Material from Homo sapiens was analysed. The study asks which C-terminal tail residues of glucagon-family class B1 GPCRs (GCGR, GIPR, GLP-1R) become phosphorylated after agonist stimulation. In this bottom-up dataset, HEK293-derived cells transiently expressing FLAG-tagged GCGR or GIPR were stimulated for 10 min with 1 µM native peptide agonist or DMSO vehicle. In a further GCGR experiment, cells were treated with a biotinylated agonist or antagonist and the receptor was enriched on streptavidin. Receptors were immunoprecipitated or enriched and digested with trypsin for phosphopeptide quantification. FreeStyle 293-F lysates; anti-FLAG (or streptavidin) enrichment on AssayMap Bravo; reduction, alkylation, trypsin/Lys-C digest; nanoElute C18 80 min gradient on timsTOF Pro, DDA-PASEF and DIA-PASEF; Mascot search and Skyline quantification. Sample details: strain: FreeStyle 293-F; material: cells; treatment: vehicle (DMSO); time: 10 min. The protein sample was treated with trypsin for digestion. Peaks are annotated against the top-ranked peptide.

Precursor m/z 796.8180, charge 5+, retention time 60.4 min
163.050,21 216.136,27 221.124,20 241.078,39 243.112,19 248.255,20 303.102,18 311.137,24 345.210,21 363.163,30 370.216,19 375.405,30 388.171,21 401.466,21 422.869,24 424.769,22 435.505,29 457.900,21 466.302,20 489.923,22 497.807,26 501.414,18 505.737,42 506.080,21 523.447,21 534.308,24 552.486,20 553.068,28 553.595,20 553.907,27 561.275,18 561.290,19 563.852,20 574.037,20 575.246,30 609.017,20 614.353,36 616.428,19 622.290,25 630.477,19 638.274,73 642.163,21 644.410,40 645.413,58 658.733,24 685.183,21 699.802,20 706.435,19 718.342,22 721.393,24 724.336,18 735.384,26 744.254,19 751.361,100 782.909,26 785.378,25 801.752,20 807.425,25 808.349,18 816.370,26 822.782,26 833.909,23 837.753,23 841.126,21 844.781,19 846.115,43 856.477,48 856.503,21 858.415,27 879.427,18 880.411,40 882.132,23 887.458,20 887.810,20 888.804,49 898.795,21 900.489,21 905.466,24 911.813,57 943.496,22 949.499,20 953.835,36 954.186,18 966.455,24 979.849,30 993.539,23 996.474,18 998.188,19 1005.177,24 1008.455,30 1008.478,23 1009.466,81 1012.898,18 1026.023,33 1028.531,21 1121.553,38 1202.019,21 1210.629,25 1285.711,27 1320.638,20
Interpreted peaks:
m/z 644.410: y_6
m/z 856.477: y_8
m/z 1285.711: y_12
m/z 721.393: y_19 3+
m/z 844.781: y_22 3+
m/z 887.458: y_23 3+
m/z 953.835: y_25 3+
m/z 638.274: b_5
m/z 751.361: b_6
m/z 879.427: b_7
m/z 1008.455: b_8
m/z 1121.553: b_9
m/z 561.275: b_9 2+
m/z 1320.638: b_11
Sequence: LHEEEIQELQAQIQEQH(cam)VQIDVDVSKPDLTAALR (confidence 20%); else LHEEEIQELQAQIQEQHVQIDVDVSK(cam)PDLTAALR (confidence 10%); else none of these (confidence 70%)
These differ only in where the modification sits.
Measured neutral mass: 3979.054 Da